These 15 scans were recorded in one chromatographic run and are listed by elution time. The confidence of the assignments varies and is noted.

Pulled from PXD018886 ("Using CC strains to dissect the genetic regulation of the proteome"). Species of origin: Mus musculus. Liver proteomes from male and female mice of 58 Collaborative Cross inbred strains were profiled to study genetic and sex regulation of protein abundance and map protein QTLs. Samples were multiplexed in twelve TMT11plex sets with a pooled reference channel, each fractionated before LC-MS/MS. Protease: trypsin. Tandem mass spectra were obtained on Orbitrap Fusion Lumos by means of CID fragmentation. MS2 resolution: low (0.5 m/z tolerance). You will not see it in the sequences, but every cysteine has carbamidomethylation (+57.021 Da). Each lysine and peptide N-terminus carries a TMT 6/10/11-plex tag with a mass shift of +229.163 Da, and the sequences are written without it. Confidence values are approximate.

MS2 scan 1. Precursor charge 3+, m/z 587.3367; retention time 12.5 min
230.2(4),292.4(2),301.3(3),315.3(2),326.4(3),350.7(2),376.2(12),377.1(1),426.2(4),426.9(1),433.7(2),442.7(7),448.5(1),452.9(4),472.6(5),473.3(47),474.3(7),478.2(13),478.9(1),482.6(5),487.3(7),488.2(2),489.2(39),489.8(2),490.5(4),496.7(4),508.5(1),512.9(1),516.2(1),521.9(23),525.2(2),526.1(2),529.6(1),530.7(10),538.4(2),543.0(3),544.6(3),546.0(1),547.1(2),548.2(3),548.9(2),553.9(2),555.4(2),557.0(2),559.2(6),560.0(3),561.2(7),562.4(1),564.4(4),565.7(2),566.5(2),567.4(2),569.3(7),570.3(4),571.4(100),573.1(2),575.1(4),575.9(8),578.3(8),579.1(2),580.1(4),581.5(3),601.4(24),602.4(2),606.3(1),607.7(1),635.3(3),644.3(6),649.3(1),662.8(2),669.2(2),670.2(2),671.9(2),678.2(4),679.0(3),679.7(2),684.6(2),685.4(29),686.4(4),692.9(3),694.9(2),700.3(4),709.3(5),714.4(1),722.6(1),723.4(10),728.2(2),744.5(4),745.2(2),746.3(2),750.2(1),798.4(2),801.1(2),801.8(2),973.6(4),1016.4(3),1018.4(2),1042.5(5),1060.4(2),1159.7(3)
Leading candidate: NQDITTASVQPK (very strong)
What each peak is: 376.2 (y1) | 377.1 (y1 isotope) | 473.3 (y2) | 474.3 (y2 isotope) | 478.2 (b7-H2O++) | 521.9 (b8-H2O++ or y8-H2O++) | 530.7 (b8++ or y8++) | 569.3 (b3-H2O) | 571.4 (b9-H2O++) | 578.3 (y9-H2O++) | 601.4 (y3) | 602.4 (y3 isotope) | 973.6 (b7) | 1159.7 (b9)

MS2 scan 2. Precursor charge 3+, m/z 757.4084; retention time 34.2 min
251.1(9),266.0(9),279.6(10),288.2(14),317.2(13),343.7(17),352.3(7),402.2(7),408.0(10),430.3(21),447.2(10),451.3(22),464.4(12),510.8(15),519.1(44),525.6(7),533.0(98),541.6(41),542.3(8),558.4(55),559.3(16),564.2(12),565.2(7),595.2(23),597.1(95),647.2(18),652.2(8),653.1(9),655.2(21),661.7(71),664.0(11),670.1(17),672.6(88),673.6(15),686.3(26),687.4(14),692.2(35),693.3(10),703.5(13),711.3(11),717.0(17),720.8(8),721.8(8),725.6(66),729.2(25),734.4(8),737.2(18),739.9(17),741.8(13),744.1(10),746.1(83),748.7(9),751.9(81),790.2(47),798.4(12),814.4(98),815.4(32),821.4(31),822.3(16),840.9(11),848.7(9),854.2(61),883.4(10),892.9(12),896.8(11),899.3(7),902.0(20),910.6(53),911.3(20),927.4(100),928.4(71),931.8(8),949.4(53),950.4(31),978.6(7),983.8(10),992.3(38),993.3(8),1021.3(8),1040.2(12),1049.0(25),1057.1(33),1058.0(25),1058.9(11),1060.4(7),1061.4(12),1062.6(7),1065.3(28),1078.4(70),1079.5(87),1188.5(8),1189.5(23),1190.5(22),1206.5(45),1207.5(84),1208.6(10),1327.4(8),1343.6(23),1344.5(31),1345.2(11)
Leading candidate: SLQQQLHQEQEQLYLR (very strong)
What each peak is: 288.2 (y2) | 402.2 (a2) | 430.3 (b2) | 533.0 (b7++) | 558.4 (b3) | 559.3 (b3 isotope) | 564.2 (y4) | 597.1 (b8++) | 652.2 (y15+++ or b9-H2O++) | 661.7 (b9++) | 672.6 (y10++) | 686.3 (b4) | 687.4 (b4 isotope) | 692.2 (y5) | 693.3 (y5 isotope) | 725.6 (b10++) | 790.2 (b11++) | 814.4 (b5) | 815.4 (b5 isotope) | 821.4 (y6) | 822.3 (y6 isotope) | 854.2 (b12++) | 899.3 (a6) | 910.6 (b13++) | 927.4 (b6) | 928.4 (b6 isotope) | 949.4 (y7) | 950.4 (y7 isotope) | 992.3 (b14++) | 1060.4 (y8-H2O) | 1061.4 (y8-NH3) | 1078.4 (y8) | 1189.5 (y9-NH3) | 1190.5 (y9-NH3 isotope) | 1206.5 (y9) | 1343.6 (y10)

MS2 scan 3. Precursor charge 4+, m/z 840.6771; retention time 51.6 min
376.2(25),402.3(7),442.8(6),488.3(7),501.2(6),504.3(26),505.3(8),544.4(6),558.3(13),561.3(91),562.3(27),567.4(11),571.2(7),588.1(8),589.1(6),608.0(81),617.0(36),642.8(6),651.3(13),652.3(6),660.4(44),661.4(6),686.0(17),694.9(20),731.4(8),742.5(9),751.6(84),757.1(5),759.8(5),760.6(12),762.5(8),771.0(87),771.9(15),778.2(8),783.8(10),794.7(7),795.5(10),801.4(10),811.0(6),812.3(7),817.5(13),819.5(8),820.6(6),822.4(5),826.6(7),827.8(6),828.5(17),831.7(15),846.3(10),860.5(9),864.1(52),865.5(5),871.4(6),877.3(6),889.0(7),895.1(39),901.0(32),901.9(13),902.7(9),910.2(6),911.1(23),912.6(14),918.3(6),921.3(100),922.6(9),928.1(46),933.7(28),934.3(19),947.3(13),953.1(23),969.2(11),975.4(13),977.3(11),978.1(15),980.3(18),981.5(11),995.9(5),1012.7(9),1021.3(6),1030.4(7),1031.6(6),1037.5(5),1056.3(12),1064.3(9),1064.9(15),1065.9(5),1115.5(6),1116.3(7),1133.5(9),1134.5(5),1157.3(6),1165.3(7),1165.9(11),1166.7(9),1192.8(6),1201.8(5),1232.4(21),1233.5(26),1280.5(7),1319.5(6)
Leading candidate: TAYSCYGTVSSLNGEPEQGVAVEAVGQK (very strong)
What each peak is: 376.2 (y1) | 402.3 (b2) | 504.3 (y2) | 505.3 (y2 isotope) | 561.3 (y3) | 562.3 (y3 isotope) | 617.0 (b9++) | 660.4 (y4) | 661.4 (y4 isotope) | 731.4 (y5) | 771.0 (y13++) | 812.3 (b5) | 846.3 (b14++) | 860.5 (y6) | 864.1 (y15++) | 921.3 (y16++) | 975.4 (b6) | 1115.5 (b8-H2O) | 1133.5 (b8) | 1134.5 (b8 isotope)

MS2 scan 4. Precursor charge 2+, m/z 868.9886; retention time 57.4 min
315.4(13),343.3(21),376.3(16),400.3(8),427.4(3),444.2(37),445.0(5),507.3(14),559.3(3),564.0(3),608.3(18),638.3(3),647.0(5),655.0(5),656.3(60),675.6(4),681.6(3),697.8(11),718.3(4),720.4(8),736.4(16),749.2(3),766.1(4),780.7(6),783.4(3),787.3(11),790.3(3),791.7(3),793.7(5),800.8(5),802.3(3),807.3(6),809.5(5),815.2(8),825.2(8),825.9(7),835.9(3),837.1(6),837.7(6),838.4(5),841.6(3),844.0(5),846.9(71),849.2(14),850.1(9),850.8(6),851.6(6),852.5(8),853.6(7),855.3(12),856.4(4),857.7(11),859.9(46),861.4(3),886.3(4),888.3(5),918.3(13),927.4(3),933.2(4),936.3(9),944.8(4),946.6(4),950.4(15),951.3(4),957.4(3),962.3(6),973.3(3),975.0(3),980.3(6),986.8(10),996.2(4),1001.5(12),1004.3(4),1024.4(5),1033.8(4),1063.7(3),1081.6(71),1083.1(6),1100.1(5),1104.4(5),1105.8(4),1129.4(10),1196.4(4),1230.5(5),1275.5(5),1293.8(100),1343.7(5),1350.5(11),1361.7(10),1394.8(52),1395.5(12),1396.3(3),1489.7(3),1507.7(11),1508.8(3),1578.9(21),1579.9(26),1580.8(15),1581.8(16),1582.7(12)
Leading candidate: ITPDMTLQTMK (very strong)
What each peak is: 315.4 (a1) | 343.3 (b1) | 376.3 (y1) | 444.2 (b2) | 445.0 (b2 isotope) | 507.3 (y2) | 608.3 (y3) | 638.3 (b4-H2O) | 656.3 (b4) | 697.8 (y10++) | 718.3 (y4-H2O) | 736.4 (y4) | 787.3 (b5) | 859.9 (parent-H2O++) | 888.3 (b6) | 950.4 (y6) | 951.3 (y6 isotope) | 1001.5 (b7) | 1081.6 (y7) | 1129.4 (b8) | 1230.5 (b9) | 1293.8 (y9) | 1343.7 (b10-H2O) | 1361.7 (b10) | 1394.8 (y10)

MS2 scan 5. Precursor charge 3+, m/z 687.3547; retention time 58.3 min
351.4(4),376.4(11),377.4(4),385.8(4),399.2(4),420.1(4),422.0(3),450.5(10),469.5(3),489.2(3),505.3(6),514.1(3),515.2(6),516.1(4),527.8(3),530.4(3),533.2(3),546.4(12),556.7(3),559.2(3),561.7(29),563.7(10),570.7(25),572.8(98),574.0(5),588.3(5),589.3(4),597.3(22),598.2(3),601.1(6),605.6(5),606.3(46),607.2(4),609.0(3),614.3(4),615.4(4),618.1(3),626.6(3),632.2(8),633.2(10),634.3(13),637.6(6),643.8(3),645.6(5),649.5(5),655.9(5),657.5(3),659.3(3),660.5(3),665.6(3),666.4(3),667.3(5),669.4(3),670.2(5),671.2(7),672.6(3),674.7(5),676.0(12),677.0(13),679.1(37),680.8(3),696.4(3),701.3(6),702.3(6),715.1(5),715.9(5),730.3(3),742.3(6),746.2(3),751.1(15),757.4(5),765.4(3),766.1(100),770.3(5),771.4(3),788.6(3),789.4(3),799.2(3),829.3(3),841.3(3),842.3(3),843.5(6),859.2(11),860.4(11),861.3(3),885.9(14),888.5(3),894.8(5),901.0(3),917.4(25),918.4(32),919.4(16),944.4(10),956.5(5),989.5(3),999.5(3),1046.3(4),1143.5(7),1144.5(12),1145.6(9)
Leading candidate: FPGGLSEPGEDIADTAVR (very strong)
What each peak is: 563.7 (y11-NH3++ or y11-H2O++) | 588.3 (b4) | 632.2 (y6) | 701.3 (b5) | 860.4 (y8) | 861.3 (y8 isotope) | 917.4 (b7) | 989.5 (y9) | 1143.5 (y11)

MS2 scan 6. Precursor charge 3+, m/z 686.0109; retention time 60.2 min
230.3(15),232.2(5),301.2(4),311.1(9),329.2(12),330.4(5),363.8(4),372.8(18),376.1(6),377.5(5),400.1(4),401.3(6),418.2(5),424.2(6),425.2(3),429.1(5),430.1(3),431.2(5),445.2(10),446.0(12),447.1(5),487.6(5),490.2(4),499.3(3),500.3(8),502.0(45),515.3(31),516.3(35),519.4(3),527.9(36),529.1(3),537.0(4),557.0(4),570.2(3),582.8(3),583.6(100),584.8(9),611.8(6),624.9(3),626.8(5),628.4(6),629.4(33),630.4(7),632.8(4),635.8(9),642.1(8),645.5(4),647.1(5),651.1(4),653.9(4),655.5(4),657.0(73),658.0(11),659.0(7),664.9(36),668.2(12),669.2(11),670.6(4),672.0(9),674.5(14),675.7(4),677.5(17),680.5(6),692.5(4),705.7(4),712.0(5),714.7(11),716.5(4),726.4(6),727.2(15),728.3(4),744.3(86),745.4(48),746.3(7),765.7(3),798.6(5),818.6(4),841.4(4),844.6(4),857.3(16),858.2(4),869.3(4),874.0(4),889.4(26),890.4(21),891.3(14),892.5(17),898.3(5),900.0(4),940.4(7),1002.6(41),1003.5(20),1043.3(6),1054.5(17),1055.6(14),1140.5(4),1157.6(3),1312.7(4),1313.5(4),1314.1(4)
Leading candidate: GNIDPYIYM[+15.9949]PFGNGPR (very strong)
What each peak is: 311.1 (y3-H2O) | 329.2 (y3) | 372.8 (y7++) | 401.3 (b2) | 445.2 (b6++) | 446.0 (y8++) | 500.3 (y5) | 502.0 (b7++) | 527.9 (y9++) | 583.6 (b8++) | 629.4 (b4) | 630.4 (b4 isotope) | 657.0 (b9++) | 714.7 (y12++) | 726.4 (b5) | 727.2 (y7-NH3) | 728.3 (y7-NH3 isotope) | 744.3 (y7) | 745.4 (y7 isotope) | 889.4 (b6) | 1002.6 (b7) | 1003.5 (b7 isotope) | 1054.5 (y9) | 1055.6 (y9 isotope) | 1312.7 (b9) | 1313.5 (b9 isotope)

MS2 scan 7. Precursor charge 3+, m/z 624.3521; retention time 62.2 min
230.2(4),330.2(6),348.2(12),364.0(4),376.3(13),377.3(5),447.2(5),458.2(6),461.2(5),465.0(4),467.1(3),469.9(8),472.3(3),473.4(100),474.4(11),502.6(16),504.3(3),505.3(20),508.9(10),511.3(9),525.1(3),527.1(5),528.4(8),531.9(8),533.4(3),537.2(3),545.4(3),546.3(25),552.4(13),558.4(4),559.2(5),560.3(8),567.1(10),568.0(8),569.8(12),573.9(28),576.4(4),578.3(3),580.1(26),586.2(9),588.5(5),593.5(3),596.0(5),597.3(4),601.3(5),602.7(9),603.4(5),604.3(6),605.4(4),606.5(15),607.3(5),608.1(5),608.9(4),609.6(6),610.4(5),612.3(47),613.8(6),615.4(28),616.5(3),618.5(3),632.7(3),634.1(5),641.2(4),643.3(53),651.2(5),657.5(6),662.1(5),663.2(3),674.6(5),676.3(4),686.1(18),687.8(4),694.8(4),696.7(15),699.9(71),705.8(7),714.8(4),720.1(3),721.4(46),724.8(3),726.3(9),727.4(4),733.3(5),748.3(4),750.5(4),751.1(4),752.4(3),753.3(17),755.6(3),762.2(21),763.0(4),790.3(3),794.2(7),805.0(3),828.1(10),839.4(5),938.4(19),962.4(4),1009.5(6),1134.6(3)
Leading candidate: SVM[+15.9949]LYVAEM[+15.9949]IPK (strong)
What each peak is: 376.3 (y1) | 473.4 (y2) | 474.4 (y2 isotope) | 505.3 (b7++) | 569.8 (b8++) | 586.2 (y3) | 643.3 (b9++) | 676.3 (b4) | 699.9 (b10++) | 839.4 (b5) | 938.4 (b6) | 1009.5 (b7)

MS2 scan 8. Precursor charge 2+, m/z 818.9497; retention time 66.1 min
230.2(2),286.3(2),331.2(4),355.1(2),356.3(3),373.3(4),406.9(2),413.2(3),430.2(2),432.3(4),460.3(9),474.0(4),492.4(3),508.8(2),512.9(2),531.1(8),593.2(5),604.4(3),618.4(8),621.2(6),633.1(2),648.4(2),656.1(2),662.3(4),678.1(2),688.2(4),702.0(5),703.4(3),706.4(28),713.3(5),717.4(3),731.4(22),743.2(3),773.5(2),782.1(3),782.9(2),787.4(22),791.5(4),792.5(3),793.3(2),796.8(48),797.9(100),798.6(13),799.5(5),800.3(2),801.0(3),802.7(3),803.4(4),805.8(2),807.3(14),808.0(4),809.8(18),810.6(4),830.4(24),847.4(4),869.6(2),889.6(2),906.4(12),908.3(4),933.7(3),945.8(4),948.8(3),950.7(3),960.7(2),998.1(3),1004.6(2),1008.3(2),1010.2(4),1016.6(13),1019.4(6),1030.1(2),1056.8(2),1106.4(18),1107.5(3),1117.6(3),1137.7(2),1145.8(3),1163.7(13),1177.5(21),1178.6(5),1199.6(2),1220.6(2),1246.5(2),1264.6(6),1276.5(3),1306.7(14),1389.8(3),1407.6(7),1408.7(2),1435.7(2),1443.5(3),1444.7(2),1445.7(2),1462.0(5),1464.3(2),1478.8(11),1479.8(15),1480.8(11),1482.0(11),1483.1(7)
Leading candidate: TEASLVWFTPTR (very strong)
What each peak is: 331.2 (b1) | 373.3 (y3) | 432.3 (a2) | 460.3 (b2) | 531.1 (b3) | 618.4 (b4) | 621.2 (y5) | 703.4 (a5) | 713.3 (b5-H2O) | 731.4 (b5) | 807.3 (y6) | 809.8 (parent-H2O++) | 830.4 (b6) | 906.4 (y7) | 1016.6 (b7) | 1019.4 (y8) | 1106.4 (y9) | 1107.5 (y9 isotope) | 1163.7 (b8) | 1177.5 (y10) | 1178.6 (y10 isotope) | 1264.6 (b9) | 1306.7 (y11)

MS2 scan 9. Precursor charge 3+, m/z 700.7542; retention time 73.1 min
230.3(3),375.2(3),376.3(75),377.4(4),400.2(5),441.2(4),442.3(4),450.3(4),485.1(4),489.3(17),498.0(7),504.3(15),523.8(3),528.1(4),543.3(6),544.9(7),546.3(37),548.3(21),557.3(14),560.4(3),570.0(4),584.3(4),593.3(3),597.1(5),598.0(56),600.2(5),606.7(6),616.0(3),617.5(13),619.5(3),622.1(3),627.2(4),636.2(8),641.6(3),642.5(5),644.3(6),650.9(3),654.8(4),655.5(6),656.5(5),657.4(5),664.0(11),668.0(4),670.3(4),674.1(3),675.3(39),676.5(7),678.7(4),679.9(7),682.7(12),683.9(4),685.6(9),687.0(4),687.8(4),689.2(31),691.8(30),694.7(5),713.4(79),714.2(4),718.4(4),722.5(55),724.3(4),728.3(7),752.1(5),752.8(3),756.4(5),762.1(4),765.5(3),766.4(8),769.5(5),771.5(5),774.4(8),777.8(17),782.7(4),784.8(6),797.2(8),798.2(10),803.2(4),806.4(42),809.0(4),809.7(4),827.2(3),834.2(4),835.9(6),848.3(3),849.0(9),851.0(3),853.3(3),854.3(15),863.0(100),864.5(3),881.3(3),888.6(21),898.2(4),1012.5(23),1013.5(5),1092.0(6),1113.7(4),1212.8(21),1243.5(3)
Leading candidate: VLGGNQTLTVNVEGIK (very strong)
What each peak is: 376.3 (y1) | 377.4 (y1 isotope) | 442.3 (b2) | 489.3 (y2) | 546.3 (y3) | 548.3 (b9-H2O++) | 557.3 (b9++) | 598.0 (b10-H2O++) | 657.4 (y4-H2O) | 664.0 (b11++) | 670.3 (b5) | 675.3 (y4) | 713.4 (b12++) | 774.4 (y5) | 777.8 (b13++) | 806.4 (b14++) | 854.3 (b15-H2O++) | 863.0 (b15++) | 888.6 (y6) | 1012.5 (b8) | 1013.5 (b8 isotope) | 1113.7 (b9) | 1212.8 (b10)

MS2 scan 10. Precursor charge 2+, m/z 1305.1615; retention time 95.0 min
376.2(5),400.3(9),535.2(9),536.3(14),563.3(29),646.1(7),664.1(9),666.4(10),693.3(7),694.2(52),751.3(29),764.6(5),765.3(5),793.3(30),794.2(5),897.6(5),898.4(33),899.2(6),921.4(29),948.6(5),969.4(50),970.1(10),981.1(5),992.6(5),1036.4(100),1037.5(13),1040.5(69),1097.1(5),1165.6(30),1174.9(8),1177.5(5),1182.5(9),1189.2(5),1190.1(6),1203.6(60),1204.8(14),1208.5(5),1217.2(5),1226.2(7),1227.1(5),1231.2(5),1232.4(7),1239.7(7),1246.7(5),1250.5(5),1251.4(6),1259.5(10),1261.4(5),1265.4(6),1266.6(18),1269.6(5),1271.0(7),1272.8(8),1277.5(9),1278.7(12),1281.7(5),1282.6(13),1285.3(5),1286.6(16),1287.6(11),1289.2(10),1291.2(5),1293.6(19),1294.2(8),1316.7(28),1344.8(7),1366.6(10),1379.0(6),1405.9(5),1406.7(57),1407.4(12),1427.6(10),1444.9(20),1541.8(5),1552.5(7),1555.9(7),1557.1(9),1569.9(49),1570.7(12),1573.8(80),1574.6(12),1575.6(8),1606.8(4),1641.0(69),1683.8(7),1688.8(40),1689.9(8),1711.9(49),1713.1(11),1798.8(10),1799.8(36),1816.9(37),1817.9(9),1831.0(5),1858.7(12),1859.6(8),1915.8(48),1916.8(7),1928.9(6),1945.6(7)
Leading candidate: GLYMVQDEQLYAAFSQCK (very strong)
What each peak is: 376.2 (y1) | 400.3 (b2) | 535.2 (a3) | 536.3 (y2) | 563.3 (b3) | 664.1 (y3) | 666.4 (a4) | 694.2 (b4) | 751.3 (y4) | 765.3 (a5) | 793.3 (b5) | 794.2 (b5 isotope) | 898.4 (y5) | 899.2 (y5 isotope) | 921.4 (b6) | 969.4 (y6) | 1036.4 (b7) | 1037.5 (b7 isotope) | 1040.5 (y7) | 1165.6 (b8) | 1203.6 (y8) | 1293.6 (b9) | 1316.7 (y9) | 1406.7 (b10) | 1427.6 (y10-NH3) | 1444.9 (y10) | 1541.8 (a11) | 1569.9 (b11) | 1570.7 (b11 isotope) | 1573.8 (y11) | 1641.0 (b12) | 1683.8 (a13) | 1688.8 (y12) | 1689.9 (y12 isotope) | 1711.9 (b13) | 1713.1 (b13 isotope) | 1798.8 (y13-H2O) | 1799.8 (y13-NH3) | 1816.9 (y13) | 1817.9 (y13 isotope) | 1858.7 (b14) | 1859.6 (b14 isotope) | 1915.8 (y14) | 1916.8 (y14 isotope) | 1928.9 (b15-NH3)

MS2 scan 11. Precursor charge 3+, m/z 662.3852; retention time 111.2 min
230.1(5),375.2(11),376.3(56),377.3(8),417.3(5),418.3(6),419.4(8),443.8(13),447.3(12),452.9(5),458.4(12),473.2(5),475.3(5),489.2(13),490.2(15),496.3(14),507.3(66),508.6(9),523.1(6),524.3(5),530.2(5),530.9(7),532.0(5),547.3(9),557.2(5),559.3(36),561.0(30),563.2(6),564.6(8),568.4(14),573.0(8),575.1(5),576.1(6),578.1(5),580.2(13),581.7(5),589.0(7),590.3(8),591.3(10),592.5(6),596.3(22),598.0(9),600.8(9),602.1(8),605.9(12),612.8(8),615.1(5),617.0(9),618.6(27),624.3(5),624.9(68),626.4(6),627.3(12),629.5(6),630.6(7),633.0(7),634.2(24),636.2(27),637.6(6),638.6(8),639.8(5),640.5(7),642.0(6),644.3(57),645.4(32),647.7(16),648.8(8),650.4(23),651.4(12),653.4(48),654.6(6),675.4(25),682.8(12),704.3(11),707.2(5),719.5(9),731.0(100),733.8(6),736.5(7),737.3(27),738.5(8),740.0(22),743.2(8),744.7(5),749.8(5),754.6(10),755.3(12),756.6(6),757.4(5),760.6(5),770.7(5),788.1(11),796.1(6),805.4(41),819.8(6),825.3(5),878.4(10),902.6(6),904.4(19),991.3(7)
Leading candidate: FTLLTVSSGITEMK (very strong)
What each peak is: 376.3 (y1) | 490.2 (y2-NH3) | 496.3 (b7++) | 507.3 (y2) | 559.3 (b9-H2O++) | 568.4 (b9++) | 591.3 (b3) | 624.9 (b10++) | 636.2 (y3) | 675.4 (b11++) | 704.3 (b4) | 731.0 (b12-H2O++) | 737.3 (y4) | 740.0 (b12++) | 754.6 (y12++) | 805.4 (b5 or b13++) | 904.4 (b6)

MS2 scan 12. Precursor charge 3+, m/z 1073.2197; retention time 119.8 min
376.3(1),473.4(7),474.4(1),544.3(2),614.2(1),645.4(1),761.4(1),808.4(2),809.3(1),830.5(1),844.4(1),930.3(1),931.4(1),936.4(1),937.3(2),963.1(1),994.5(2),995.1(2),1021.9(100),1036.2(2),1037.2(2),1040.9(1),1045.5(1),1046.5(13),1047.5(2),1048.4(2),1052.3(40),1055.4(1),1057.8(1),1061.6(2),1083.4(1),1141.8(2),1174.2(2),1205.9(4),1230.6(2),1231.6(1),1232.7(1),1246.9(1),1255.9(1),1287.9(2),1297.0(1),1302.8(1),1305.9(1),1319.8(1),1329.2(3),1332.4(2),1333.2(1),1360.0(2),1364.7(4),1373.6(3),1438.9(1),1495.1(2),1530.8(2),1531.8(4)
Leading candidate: LASLFGLDQATM[+15.9949]GHGNEFFQYTAPK (very strong)
What each peak is: 544.3 (y3) | 1046.5 (b8) | 1047.5 (b8 isotope) | 1205.9 (b20++) | 1373.6 (b23++)

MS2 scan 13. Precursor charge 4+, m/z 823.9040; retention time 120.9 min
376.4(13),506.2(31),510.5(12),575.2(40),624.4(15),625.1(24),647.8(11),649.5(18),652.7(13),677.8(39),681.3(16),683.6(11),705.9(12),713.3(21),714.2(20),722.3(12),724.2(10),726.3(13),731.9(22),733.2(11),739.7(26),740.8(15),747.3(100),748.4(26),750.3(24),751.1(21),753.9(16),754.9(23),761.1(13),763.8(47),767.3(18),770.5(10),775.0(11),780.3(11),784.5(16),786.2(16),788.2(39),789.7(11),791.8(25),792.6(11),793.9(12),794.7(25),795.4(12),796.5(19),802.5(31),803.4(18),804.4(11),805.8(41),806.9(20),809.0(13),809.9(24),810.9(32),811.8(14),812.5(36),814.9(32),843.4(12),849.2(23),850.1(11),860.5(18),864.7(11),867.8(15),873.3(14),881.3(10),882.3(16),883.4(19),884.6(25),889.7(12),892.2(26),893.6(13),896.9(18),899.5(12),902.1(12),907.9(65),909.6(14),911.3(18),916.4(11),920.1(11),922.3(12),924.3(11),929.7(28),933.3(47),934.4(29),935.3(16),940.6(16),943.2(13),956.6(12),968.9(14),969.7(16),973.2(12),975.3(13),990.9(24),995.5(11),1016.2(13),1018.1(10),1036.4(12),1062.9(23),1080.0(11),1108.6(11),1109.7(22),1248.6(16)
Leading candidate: YIPCGIEYEATQCPSPSSYIPNLFTR (strong)
What each peak is: 506.2 (b2) | 575.2 (a3) | 747.3 (y6) | 748.4 (y6 isotope) | 860.5 (y7) | 907.9 (b13++) | 933.3 (b6) | 956.6 (b14++)

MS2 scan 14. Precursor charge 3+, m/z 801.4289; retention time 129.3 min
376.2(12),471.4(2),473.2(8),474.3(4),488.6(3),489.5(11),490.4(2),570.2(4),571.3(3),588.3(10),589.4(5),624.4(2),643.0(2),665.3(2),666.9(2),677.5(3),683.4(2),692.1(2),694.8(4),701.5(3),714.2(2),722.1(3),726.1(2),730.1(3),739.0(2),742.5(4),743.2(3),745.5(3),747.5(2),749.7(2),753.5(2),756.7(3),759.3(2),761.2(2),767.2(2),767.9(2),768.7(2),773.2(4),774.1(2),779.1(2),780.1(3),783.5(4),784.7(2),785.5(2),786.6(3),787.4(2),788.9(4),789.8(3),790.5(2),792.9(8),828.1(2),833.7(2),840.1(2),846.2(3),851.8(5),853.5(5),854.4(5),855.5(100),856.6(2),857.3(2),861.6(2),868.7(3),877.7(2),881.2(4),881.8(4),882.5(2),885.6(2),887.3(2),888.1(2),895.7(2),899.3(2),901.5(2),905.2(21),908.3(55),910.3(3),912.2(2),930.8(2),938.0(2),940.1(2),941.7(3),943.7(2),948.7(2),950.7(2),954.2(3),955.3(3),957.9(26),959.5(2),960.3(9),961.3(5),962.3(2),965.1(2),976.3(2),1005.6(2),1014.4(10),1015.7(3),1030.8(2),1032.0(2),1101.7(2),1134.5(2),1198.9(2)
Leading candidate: FM[+15.9949]MGTFPGCLADQIVLK (weak); alternatively FMM[+15.9949]GTFPGCLADQIVLK (very weak)
Too few site-determining ions to place the modification firmly.
What each peak is under the best match: 376.2 (y1) | 489.5 (y2) | 490.4 (y2 isotope) | 588.3 (y3) | 589.4 (y3 isotope) | 701.5 (y4) | 908.3 (b14++) | 940.1 (y15++) | 957.9 (b15++) | 960.3 (b6) | 961.3 (b6 isotope) | 1014.4 (b16++)

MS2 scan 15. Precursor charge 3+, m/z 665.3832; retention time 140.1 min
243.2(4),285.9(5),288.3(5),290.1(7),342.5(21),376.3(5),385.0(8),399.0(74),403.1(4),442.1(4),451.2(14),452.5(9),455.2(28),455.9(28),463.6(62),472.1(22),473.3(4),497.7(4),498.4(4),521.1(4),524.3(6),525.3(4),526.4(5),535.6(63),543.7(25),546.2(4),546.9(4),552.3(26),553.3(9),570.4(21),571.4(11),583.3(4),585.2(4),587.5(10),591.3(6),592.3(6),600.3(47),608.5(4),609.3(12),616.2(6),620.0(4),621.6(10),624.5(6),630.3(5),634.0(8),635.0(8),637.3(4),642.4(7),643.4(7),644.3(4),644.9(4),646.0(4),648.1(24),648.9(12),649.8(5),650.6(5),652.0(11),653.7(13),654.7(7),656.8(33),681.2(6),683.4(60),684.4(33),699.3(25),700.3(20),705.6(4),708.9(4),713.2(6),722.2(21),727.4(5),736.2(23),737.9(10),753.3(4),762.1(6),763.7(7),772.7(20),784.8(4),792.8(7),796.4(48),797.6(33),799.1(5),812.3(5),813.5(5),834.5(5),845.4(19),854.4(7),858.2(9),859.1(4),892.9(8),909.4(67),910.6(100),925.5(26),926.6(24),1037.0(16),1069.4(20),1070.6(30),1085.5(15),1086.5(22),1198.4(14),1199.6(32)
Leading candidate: LVQLIECPIFTYLR (very strong)
What each peak is: 399.0 (b5++) | 442.1 (b2) | 451.2 (y3) | 455.2 (y7++) | 535.6 (y8++) | 543.7 (b7++) | 552.3 (y4) | 570.4 (b3) | 571.4 (b3 isotope) | 600.3 (y9++) | 656.8 (y10++) | 683.4 (b4) | 684.4 (b4 isotope) | 699.3 (y5) | 722.2 (b10++) | 772.7 (b11++) | 796.4 (b5) | 812.3 (y6) | 909.4 (y7) | 910.6 (b13++) | 925.5 (b6) | 1069.4 (y8) | 1085.5 (b7) | 1198.4 (y9)